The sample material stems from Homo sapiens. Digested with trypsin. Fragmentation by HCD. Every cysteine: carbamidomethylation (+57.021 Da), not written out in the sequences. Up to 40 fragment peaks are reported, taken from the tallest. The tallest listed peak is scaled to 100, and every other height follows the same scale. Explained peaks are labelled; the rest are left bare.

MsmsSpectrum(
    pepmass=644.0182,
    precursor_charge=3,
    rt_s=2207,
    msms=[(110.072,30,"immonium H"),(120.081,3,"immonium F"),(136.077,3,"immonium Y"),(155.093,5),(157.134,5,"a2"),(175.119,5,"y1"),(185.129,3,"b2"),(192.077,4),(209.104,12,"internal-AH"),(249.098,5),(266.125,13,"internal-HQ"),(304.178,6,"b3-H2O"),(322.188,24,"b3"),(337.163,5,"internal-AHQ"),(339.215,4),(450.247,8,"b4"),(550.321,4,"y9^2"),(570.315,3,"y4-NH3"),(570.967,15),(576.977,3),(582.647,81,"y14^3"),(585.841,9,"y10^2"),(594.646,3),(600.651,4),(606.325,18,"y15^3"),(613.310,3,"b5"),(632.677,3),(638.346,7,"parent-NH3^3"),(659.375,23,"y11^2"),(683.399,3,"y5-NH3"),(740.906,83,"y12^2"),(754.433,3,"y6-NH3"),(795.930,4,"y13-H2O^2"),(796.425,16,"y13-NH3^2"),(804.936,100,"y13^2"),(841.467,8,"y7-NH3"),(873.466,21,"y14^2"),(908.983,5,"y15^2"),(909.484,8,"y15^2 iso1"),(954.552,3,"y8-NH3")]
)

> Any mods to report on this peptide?
No, none.

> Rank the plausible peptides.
{"IAHQYFAQLSALQRQR": "99%"}